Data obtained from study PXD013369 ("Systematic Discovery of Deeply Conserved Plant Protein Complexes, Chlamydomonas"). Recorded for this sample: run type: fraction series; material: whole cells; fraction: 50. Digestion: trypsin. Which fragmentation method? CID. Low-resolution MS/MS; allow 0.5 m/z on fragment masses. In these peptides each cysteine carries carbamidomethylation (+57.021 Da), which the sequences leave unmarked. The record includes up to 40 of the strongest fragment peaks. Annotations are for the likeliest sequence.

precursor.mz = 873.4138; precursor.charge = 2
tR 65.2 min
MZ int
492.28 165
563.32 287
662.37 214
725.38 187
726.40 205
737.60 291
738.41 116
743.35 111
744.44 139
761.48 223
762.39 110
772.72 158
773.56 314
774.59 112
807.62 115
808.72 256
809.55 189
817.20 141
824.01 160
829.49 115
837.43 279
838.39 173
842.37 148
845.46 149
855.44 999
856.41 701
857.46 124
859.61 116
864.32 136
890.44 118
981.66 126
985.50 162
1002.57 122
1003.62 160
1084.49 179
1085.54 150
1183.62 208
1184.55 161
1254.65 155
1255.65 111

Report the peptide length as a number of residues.
Its length is 15 residues.

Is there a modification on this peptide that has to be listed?
Yes, list cyclisation to pyroglutamate on the N-terminus.

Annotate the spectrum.
563.32 → y5
761.48 → y7
662.37 → y6
1183.62 → b10
726.40 → b6-17
725.38 → b6-18
1084.49 → b9
492.28 → y4
985.50 → b8
1184.55 → b10 M+1
1003.62 → y9
1254.65 → b11
1085.54 → b9 M+1
744.44 → y7-17 or y13(2+)
864.32 → p-18(2+)
890.44 → y8
743.35 → b6
1255.65 → b11 M+1
762.39 → y7 M+1

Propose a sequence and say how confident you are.
1. [Gln->pyro-Glu]-QFYSSFLEVVAEMGR	confident, 99%

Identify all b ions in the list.
b6, b8, b9, b10 and b11.

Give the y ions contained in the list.
y4, y5, y6, y7, y8 and y9.